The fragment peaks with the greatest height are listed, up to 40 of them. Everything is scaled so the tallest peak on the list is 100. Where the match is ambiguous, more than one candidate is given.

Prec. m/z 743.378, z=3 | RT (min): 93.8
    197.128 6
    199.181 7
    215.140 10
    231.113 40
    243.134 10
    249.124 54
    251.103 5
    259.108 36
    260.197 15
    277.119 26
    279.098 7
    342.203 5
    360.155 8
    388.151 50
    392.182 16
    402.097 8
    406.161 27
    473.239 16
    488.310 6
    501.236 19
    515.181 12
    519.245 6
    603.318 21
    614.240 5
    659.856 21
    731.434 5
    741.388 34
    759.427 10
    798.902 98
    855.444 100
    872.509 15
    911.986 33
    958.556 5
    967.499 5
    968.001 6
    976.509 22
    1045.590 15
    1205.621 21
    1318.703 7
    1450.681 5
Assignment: EFEIIDYLC(+57.02)SNLKDEVLK (prob. 0.99)
Modified residues: carbamidomethylation on C9 | Formula: C100H158N22O33S | Calculated monoisotopic mass: 2227.1082 Da | Explained intensity: 84% | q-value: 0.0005 | Protein: Small ribosomal subunit protein uS5 (WBGene00106788, A0A454XPP7) | Protein's organism: Pristionchus pacificus | Residues whose order the peaks leave open: E1-F2, N11-L12, K13-D14, E15-V16, L17-K18
Assignments: internal EI-CO (215.14), internal EI (243.13), a2 (249.12), internal DY-CO (251.10), b2-H2O (259.11), y2 (260.20), b2 (277.12), internal DY (279.10), internal IID (342.20), b3-H2O (388.15), internal IDY (392.18), b3 (406.16), y4 (488.31), b4-H2O (501.24), b4 (519.25), y10++ (603.32), y11++ (659.86), y6 (731.43), y12++ (741.39), y13++ (798.90), y14++ (855.44), y15++ (911.99), y8 (958.56), y16-H2O++ (967.50), y16-NH3++ (968.00), y16++ (976.51), y9 (1045.59), y10 (1205.62), y11 (1318.70)

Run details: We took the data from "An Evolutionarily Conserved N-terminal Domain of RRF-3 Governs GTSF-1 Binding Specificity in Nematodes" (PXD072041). Organisms in this study: Caenorhabditis briggsae and Pristionchus pacificus. Proteins were cut into peptides with trypsin. Precursors were fragmented using HCD; instrument: Q Exactive Plus.